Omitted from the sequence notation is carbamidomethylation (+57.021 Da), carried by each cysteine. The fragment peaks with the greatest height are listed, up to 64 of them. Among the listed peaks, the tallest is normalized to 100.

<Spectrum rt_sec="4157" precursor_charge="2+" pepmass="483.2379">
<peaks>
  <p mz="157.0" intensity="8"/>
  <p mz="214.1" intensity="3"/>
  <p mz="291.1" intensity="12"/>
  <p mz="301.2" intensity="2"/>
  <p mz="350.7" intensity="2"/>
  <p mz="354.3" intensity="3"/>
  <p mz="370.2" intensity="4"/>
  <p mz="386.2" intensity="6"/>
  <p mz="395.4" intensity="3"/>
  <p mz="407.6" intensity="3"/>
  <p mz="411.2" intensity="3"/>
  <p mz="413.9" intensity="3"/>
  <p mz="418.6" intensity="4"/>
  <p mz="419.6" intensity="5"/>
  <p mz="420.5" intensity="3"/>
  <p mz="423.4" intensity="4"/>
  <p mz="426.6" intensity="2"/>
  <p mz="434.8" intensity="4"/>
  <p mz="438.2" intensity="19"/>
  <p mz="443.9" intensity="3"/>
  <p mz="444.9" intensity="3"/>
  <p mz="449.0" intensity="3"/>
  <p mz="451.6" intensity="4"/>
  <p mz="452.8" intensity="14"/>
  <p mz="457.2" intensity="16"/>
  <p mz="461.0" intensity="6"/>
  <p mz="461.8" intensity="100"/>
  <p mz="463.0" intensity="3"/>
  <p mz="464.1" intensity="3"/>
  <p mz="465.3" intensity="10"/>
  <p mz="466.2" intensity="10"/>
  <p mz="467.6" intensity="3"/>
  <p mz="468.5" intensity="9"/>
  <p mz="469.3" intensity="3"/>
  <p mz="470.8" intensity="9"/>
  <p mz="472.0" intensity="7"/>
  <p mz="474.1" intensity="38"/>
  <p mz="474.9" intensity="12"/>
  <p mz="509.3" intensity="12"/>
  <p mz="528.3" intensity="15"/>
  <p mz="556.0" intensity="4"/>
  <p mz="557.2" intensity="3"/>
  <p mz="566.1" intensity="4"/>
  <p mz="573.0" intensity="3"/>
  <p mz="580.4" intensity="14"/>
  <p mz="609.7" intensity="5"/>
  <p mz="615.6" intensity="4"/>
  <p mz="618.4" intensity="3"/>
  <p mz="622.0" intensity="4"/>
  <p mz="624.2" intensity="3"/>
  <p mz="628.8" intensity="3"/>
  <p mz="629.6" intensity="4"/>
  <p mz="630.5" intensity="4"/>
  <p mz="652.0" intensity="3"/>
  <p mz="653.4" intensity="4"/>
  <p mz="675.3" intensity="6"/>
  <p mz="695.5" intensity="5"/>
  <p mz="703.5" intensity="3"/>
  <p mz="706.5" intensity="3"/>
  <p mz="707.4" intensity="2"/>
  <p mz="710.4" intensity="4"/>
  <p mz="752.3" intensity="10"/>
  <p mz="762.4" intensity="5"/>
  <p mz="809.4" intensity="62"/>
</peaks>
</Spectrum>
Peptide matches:
- (carb)-LGGDAAFSGK (very likely)
Elemental formula: C41H64N12O15
Calculated mass: 964.4614 Da
Matched intensity: 42%
Backbone bonds with an ion: 7 of 9
Protein: Uncharacterized sugar kinase YdjE (ydjE, O34768)
Protein's organism: Bacillus subtilis
Observed mass: 964.461 Da
Fragment annotation: 157.0 is b1 | 214.1 is b2 | 291.1 is y3 | 386.2 is b4 | 438.2 is y4 | 457.2 is b5 | 474.1 is precursor-H2O^2 | 509.3 is y5 | 528.3 is b6 | 580.4 is y6 | 675.3 is b7 | 752.3 is y8 | 762.4 is b8 | 809.4 is y9

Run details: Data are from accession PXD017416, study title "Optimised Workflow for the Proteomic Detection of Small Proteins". Species of origin: Bacillus subtilis subsp. subtilis str. 168. Sample details: strain: 168 trp+; material: cells; extract: Lys-C digest; method: LTQ Orbitrap Elite, CID. For these spectra the fragmentation method was CID. The fragment scans are low resolution (about ±0.5 m/z).